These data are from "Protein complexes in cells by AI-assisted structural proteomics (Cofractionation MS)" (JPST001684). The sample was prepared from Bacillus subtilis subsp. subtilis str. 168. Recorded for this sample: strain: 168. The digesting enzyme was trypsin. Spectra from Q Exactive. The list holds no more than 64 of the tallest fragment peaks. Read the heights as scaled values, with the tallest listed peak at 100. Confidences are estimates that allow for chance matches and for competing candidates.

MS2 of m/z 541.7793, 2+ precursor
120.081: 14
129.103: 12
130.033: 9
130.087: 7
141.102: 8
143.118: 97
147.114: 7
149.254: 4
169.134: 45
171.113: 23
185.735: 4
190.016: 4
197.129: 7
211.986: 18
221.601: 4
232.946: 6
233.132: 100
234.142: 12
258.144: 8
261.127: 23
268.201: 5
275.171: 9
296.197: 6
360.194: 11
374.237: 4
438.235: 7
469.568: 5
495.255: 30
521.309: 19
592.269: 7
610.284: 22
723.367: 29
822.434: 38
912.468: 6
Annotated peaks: [(147.11, "y1 +K"), (234.14, "y2 +S"), (438.24, "y4 +GF"), (495.26, "y5 +G"), (610.28, "y6 +D"), (723.37, "y7 +I"), (822.43, "y8 +V"), (261.13, "b2 +M(ox)I"), (360.19, "b3 +V"), (129.10, "y1-H2O"), (130.09, "y1-NH3"), (592.27, "y6-H2O"), (197.13, "b2-CH4SO"), (296.20, "b3-CH4SO"), (233.13, "a2"), (120.08, "F immonium")]
Possible sequences:
1. M(ox)IVIDGGFSK (0.99)
Chemical formula: C48H79N11O15S
Theoretical neutral mass: 1081.5478 Da
Share of listed intensity explained: 54%
Bond coverage: 7 of 9
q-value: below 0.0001
Source protein: Fructose-1,6-bisphosphatase class 3 (fbp, Q45597)
Location: 549-558
Species: Bacillus subtilis
Neutral mass: 1081.544 Da